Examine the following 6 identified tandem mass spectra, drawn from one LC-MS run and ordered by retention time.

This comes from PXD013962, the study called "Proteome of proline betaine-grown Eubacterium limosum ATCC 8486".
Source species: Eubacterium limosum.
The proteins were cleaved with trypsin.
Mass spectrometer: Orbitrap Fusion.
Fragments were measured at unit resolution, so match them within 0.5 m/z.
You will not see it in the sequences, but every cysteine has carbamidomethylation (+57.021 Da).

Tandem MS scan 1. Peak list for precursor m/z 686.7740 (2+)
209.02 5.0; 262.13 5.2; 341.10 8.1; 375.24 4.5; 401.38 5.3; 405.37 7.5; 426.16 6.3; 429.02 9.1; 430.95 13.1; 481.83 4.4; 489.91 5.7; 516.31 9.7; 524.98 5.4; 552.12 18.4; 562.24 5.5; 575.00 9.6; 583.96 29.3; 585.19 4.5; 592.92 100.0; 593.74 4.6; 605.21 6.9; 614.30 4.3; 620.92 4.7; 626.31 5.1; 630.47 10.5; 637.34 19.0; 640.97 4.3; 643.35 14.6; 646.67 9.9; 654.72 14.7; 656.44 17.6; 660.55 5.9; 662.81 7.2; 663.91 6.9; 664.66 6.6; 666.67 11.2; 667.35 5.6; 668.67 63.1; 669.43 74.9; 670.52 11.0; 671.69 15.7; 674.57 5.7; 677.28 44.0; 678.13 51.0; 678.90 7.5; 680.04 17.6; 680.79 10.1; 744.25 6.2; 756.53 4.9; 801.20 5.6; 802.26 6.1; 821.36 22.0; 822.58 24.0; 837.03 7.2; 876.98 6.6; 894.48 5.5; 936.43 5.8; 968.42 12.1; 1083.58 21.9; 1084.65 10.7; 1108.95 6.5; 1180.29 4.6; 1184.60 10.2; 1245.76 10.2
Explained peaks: 375.24 = y(3), 405.37 = b(4), 552.12 = b(5), 583.96 = y(10)-18^2+, 592.92 = y(10)^2+, 605.21 = y(5), 643.35 = y(11)^2+, 678.13 = precursor-18^2+, 821.36 = y(7), 968.42 = y(8), 1083.58 = y(9), 1084.65 = y(9) isotope, 1184.60 = y(10)
Peptide: STTN[Deamidated]M[Oxidation]SEDDIDK (confidence 99%)
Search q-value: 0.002; Stretches of unproven order: S6-E7, I10-K12

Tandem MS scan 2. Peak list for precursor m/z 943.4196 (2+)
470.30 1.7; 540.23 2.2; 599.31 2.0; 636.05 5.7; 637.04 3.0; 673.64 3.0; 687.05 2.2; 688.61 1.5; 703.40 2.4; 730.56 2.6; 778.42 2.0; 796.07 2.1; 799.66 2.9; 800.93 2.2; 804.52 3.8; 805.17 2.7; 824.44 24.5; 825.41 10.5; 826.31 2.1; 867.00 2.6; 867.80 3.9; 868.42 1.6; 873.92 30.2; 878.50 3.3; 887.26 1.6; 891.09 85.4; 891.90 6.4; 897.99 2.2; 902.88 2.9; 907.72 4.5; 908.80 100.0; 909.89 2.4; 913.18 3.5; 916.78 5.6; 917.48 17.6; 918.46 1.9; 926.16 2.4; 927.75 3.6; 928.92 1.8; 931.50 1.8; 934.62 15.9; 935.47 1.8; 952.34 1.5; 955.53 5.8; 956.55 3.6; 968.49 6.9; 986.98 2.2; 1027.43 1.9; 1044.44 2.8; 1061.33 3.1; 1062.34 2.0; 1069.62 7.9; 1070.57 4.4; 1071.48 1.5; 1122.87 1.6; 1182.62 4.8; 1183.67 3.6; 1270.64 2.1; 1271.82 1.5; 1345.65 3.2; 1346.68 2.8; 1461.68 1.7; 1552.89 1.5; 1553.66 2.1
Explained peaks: 470.30 = y(4), 540.23 = b(4), 599.31 = y(5), 703.40 = b(5), 804.52 = y(13)^2+, 824.44 = y(7), 825.41 = y(7) isotope, 955.53 = y(8), 956.55 = y(8) isotope, 1044.44 = b(8)-17, 1061.33 = b(8), 1062.34 = b(8) isotope, 1069.62 = y(9), 1070.57 = y(9) isotope, 1182.62 = y(10), 1183.67 = y(10) isotope, 1345.65 = y(11), 1346.68 = y(11) isotope
Peptide: YNFDYLNMPQEHSAR selected as M+1 (confidence 95%)
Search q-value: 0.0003; Stretches of unproven order: Y1-N2, F3-D4, P9-Q10, H12-R15

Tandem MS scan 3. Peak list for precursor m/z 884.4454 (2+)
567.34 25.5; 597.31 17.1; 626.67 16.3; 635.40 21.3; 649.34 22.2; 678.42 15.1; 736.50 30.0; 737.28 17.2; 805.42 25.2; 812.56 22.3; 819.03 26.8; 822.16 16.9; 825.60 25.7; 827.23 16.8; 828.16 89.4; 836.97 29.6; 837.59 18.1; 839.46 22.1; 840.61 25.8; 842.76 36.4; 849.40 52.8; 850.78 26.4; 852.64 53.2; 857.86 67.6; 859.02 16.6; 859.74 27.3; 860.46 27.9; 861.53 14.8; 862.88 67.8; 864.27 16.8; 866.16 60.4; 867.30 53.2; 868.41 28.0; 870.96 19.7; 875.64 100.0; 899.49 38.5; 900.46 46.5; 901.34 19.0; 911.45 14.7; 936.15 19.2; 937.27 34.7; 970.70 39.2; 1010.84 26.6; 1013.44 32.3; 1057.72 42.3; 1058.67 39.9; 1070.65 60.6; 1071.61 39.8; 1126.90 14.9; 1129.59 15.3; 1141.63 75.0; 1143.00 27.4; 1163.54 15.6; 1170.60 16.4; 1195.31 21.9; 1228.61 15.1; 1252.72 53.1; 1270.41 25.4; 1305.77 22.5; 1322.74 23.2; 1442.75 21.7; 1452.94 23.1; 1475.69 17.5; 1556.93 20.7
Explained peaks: 597.31 = b(6), 678.42 = y(13)^2+, 736.50 = y(7), 899.49 = y(8), 970.70 = y(9), 1057.72 = y(10), 1070.65 = b(11)-18, 1071.61 = b(11)-18 isotope, 1170.60 = y(11), 1305.77 = b(13)-17, 1322.74 = b(13), 1442.75 = y(14), 1556.93 = y(15)
Peptide: LPNSGQLSAYGSFNVGR selected as M+1 (confidence 99%)
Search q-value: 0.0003; Stretches of unproven order: L1-P2, G5-Q6, G11-F13, N14-R17

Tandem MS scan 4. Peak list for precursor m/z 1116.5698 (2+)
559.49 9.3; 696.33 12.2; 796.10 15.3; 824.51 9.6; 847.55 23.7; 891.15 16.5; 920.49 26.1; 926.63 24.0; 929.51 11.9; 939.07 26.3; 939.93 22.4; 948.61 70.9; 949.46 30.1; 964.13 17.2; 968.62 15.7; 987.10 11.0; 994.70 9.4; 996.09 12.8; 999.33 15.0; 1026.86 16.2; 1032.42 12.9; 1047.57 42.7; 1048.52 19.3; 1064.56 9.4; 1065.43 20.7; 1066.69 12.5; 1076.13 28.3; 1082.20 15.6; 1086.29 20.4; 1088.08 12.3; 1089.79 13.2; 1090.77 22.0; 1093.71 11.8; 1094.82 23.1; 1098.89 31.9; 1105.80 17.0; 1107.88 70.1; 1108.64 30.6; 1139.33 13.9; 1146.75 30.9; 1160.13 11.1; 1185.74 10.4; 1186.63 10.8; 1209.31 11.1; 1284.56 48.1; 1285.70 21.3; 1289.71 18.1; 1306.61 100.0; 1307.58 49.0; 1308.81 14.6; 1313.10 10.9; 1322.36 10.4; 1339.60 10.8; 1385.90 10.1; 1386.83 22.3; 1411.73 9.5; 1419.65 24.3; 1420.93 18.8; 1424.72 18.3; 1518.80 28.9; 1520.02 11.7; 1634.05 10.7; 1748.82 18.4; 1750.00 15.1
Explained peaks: 559.49 = y(6), 696.33 = b(6)-18, 847.55 = y(9), 926.63 = b(8), 939.07 = y(18)^2+, 948.61 = y(10), 949.46 = y(10) isotope, 1047.57 = y(11), 1048.52 = y(11) isotope, 1107.88 = precursor-18^2+, 1146.75 = y(12), 1185.74 = b(10), 1284.56 = b(11), 1285.70 = b(11) isotope, 1289.71 = y(13)-17, 1306.61 = y(13), 1307.58 = y(13) isotope, 1385.90 = b(12), 1419.65 = y(14), 1424.72 = b(13)-18, 1518.80 = y(15), 1634.05 = y(16), 1748.82 = y(17), 1750.00 = y(17) isotope
Peptide: ELIKN[Deamidated]DVICVVTGCAAQAAAK (confidence 95%)
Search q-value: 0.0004; Stretches of unproven order: E1-I3, G13-A15, A16-K21

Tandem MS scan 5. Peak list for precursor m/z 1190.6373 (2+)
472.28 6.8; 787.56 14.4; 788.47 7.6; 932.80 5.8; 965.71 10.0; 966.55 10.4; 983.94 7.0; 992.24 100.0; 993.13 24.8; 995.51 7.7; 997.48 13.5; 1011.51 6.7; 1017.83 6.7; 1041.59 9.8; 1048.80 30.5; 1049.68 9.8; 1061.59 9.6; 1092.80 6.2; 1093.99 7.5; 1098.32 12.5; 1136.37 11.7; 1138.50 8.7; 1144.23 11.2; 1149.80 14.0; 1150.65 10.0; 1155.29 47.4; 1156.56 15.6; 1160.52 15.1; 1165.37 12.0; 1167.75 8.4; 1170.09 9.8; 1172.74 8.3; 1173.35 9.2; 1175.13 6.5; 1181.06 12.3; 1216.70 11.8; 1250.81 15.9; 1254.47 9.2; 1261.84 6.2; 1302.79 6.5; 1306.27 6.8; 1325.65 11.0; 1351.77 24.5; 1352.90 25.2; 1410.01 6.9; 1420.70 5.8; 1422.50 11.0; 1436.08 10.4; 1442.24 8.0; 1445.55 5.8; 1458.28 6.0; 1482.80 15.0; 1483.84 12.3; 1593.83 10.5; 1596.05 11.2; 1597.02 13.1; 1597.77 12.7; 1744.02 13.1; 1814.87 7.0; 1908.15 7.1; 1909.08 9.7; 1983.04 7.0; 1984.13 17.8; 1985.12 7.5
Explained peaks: 472.28 = y(4), 787.56 = y(6), 788.47 = y(6) isotope, 992.24 = y(18)^2+, 995.51 = y(8), 1048.80 = y(19)^2+, 1092.80 = y(9), 1098.32 = y(20)^2+, 1149.80 = y(10), 1150.65 = y(10) isotope, 1181.06 = precursor-18^2+, 1250.81 = y(11), 1351.77 = y(12), 1352.90 = y(12) isotope, 1482.80 = y(13), 1483.84 = y(13) isotope, 1597.02 = y(14), 1744.02 = y(15), 1814.87 = y(16), 1908.15 = b(18), 1909.08 = b(18) isotope, 1983.04 = y(18)
Peptide: LAVLPAAFNMTTGPAHWELALR selected as M+1 (confidence 99%)
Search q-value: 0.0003; Stretches of unproven order: L1-A2, P5-A6, A15-H16, W17-E18, L19-R22

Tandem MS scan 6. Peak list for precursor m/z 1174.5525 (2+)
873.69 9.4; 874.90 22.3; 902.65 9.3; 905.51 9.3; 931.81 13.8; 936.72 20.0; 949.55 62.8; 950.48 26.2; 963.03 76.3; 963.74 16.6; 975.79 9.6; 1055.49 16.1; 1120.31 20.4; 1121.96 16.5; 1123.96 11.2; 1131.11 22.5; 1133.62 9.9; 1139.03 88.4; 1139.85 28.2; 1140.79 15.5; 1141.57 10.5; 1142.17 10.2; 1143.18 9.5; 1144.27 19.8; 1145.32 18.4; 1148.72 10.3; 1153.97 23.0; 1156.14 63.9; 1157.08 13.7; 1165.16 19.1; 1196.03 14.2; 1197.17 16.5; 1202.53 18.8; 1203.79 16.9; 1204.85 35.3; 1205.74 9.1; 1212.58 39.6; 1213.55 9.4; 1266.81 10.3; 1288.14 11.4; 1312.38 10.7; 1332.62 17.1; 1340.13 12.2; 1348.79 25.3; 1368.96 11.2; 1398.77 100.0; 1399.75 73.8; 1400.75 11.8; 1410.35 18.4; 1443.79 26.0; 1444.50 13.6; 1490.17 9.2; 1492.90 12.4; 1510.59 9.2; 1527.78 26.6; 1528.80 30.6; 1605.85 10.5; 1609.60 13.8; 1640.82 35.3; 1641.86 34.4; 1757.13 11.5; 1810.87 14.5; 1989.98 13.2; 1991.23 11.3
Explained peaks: 949.55 = b(8), 950.48 = b(8) isotope, 1055.49 = y(9), 1165.16 = precursor-18^2+, 1202.53 = y(10), 1398.77 = y(12), 1399.75 = y(12) isotope, 1492.90 = b(13), 1527.78 = y(13), 1528.80 = y(13) isotope, 1605.85 = b(14), 1640.82 = y(14), 1641.86 = y(14) isotope, 1989.98 = y(17)
Peptide: KNDYADLEPVFEALSEEYSK selected as M+1 (confidence 90%)
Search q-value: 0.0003; Stretches of unproven order: K1-D3, Y4-D6, P9-V10, E12-A13, S15-K20